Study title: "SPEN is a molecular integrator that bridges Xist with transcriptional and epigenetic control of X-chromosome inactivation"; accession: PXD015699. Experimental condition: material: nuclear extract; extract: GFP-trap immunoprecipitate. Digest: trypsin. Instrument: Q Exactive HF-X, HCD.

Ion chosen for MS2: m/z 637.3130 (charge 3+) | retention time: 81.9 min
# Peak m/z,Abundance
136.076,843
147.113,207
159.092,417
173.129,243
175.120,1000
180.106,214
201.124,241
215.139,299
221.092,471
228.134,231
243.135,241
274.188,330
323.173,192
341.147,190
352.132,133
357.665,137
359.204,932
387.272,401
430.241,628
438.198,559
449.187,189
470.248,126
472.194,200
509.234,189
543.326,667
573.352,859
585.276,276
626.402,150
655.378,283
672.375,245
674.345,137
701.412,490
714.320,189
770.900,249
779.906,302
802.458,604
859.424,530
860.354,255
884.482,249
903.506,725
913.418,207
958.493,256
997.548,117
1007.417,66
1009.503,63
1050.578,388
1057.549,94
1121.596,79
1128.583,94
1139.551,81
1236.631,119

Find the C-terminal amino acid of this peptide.
R, that is, arginine.

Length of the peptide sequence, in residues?
It has 16 residues.

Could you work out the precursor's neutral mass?
Evaluating 3 × (m/z − 1.00728) gives 1908.917 Da.

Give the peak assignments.
y1 +R (175.120), y2 +V (274.188), y3 +L (387.272), y4 +W (573.352), y5 +Q (701.412), y6 +T (802.458), y7 +T (903.506), y8 +F (1050.578), y10 +DA (1236.631), y13++ +PPQ (779.906), b2 +YG (221.092), b3 +M (352.132), b4 +P (449.187), b8 (860.354), y11-NH3++ (674.345), y13-H2O++ (770.900), int(PPQ) (323.173), int(PQD) (341.147), int(PPQD) (438.198), int(PPQDA) (509.234), Imm-Y (136.076), Imm-W (159.092)

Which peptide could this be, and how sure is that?
YGMPPQDAFTTQWLVR (confident)